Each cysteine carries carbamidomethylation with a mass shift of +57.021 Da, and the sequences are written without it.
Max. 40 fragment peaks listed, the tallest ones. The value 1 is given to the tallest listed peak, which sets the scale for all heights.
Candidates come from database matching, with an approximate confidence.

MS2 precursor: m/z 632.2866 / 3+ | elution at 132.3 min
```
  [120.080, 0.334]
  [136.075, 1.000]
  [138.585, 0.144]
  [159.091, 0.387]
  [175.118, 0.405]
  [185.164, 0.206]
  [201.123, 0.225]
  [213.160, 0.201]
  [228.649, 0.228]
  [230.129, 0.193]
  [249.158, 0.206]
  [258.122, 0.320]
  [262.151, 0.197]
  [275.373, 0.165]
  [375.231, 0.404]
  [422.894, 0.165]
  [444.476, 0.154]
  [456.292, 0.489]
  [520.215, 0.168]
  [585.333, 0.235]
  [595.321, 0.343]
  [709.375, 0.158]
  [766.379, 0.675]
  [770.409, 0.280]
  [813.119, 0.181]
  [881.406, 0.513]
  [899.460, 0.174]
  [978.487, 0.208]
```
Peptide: WAFSMYDLDGNGYISR
Probability correct: 99%
Formula: C86H119N21O26S; Precursor mass error: +1.3 ppm; Share of listed intensity explained: 60%; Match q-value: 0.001; Precursor neutral mass: 1893.838 Da
Interpreted peaks: 120.080 (imm F); 136.075 (imm Y); 159.091 (imm W); 175.118 (y1); 201.123 (int(IS)); 230.129 (a2); 258.122 (b2); 262.151 (y2); 375.231 (y3); 595.321 (y5); 766.379 (y7); 881.406 (y8)
Probable second peptide in the scan: LVSWYTLMEGQEPIAR [z=3] - 213.160 (b2); 456.292 (y4); 585.333 (y5); 770.409 (y7); 899.460 (y8)

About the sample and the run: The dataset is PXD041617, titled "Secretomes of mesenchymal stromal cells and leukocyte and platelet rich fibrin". Sample source (organism): Homo sapiens. Experimental condition: material: L-PRF conditioned medium; extract: conditioned medium, 3 kDa ultrafiltration. Protease for the digest: trypsin. Fragment spectra were generated by HCD and measured on LTQ Orbitrap Elite.